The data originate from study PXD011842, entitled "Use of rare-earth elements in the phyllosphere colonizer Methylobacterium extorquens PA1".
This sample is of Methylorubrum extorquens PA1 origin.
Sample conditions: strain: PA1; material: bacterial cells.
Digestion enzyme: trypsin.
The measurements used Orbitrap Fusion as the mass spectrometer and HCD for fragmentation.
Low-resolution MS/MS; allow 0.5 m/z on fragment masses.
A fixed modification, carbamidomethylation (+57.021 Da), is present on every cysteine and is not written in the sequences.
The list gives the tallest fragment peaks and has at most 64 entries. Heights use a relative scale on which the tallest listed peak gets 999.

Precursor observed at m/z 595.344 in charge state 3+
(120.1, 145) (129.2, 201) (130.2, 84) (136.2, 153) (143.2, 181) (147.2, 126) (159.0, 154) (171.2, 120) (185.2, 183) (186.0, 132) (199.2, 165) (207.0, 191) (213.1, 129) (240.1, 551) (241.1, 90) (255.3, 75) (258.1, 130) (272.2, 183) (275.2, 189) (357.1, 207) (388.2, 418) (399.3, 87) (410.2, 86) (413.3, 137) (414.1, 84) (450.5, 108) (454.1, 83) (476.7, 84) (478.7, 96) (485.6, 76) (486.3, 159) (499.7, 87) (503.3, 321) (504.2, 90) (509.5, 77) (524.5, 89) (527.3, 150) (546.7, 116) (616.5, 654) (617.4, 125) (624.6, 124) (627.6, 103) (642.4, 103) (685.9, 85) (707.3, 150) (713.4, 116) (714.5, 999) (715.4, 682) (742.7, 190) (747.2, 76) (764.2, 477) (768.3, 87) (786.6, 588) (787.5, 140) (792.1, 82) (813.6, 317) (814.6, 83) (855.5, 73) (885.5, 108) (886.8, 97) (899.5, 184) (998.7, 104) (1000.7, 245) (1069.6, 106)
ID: GTVVGIEKDVAVIDIGAK (0.99)
Formula: C79H138N20O26
Bonds covered: 14 of 17
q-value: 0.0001
Precursor neutral mass: 1783.010 Da
Interpreted peaks: 147.2 (y1) | 275.2 (y3) | 388.2 (y4) | 503.3 (y5) | 616.5 (y6) | 715.4 (y7) | 786.6 (y8) | 885.5 (y9) | 1000.7 (y10) | 685.9 (y13++) | 714.5 (y14++) | 764.2 (y15++) | 813.6 (y16++) | 159.0 (b2) | 258.1 (b3) | 527.3 (b6) | 899.5 (b9) | 450.5 (b9++) | 499.7 (b10++) | 1069.6 (b11) | 240.1 (b3-H2O) | 747.2 (b15-NH3++) | 504.2 (y5 13C) | 617.4 (y6 13C) | 787.5 (y8 13C)